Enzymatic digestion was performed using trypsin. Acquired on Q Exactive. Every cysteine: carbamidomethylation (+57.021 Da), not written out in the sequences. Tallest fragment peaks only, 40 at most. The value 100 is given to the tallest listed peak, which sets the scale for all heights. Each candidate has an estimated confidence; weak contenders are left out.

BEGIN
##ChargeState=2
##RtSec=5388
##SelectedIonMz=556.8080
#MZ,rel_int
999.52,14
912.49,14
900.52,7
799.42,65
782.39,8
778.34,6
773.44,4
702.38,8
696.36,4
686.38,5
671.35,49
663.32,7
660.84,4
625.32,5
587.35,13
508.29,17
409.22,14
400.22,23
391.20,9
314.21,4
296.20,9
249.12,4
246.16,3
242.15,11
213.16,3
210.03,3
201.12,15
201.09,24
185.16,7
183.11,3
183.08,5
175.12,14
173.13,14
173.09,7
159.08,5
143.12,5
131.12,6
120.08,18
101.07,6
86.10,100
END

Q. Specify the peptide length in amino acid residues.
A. Length: 9 residues.

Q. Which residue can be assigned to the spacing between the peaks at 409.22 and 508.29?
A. Gap of 99.07 observed, consistent with residue mass 99.07 for valine (V).

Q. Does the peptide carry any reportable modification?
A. No modification to report.

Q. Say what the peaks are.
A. {"y1 +R": 175.12, "y2 +A": 246.16, "y3 +Y": 409.22, "y4 +V": 508.29, "y5 +Y": 671.35, "y7 +LQ": 912.49, "y8 +S": 999.52, "b2 +LS": 201.12, "b3 +L": 314.21, "y6-NH3": 782.39, "b2-H2O": 183.11, "b3-H2O": 296.20, "b6-H2O": 686.38, "a2": 173.13, "internal LQ": 242.15, "immonium L/I": 86.10, "immonium Q": 101.07}

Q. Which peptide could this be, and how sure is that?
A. LSLQYVYAR (99%)

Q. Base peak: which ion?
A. The annotation at m/z 86.10 is immonium L/I, which stands for the immonium ion of leucine or isoleucine.